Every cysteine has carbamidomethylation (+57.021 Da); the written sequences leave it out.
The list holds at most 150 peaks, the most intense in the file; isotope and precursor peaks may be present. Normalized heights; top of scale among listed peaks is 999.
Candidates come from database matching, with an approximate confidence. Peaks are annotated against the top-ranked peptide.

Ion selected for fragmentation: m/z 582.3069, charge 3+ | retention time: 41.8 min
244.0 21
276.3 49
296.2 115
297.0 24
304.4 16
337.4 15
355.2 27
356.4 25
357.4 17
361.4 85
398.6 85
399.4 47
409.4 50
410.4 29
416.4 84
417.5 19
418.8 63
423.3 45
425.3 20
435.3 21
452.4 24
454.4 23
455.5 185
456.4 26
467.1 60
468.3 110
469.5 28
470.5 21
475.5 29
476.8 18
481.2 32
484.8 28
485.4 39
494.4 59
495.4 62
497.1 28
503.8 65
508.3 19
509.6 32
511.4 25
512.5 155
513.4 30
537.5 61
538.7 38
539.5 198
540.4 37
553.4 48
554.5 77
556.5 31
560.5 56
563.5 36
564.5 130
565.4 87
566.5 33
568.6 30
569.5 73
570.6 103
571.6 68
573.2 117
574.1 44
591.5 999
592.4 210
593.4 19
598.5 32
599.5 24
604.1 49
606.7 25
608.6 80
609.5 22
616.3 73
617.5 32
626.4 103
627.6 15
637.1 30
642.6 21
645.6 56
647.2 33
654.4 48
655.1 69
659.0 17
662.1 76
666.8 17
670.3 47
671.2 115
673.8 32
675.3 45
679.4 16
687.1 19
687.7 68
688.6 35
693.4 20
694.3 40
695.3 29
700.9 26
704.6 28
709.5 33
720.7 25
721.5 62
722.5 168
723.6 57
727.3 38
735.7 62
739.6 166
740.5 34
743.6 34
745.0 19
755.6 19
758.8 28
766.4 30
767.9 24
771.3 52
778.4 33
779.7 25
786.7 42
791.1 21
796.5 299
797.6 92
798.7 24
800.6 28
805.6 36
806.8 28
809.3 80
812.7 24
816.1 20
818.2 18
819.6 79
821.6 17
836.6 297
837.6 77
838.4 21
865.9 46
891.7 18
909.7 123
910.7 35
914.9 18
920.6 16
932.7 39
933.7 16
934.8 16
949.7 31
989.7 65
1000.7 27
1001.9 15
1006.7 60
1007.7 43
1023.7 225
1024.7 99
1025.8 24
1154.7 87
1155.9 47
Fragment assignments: 276.3 y2, 355.2 b4, 361.4 b8-H2O(2+), 423.3 y3, 455.5 b10(2+), 468.3 b5, 469.5 b5 iso1, 494.4 y4, 512.5 b11(2+), 539.5 b6, 540.4 b6 iso1, 591.5 y5, 592.4 y5 iso1, 626.4 b7, 627.6 b7 iso1, 722.5 y6, 723.6 y6 iso1, 739.6 b8, 740.5 b8 iso1, 796.5 b9, 797.6 b9 iso1, 836.6 y7, 837.6 y7 iso1, 909.7 b10, 910.7 b10 iso1, 949.7 y8, 1023.7 b11, 1024.7 b11 iso1, 1154.7 b12, 1155.9 b12 iso1
Sequence: PGAELASLGINMPAFTR
Confidence in the match: secure, 99%
Monoisotopic mass: 1743.8978 Da
Matched intensity: 46%
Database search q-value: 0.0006

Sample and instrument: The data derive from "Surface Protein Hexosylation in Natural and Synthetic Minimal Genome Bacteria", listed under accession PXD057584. Species in the dataset: Mycoplasmoides genitalium G37 and Mycoplasma mycoides subsp. capri str. GM12. Conditions of this sample: strain: JCVI-Syn3A; material: membrane-enriched cell fraction; genotype: synthetic minimal genome; medium: SP4 medium with 3 mg/mL maltose; time: stationary phase; extract: trypsin/Lys-C digest, C18 cleanup. The proteins were cleaved with trypsin. Measurements were performed with LTQ Orbitrap Velos Pro as the instrument. Fragments were measured at unit resolution, so match them within 0.5 m/z.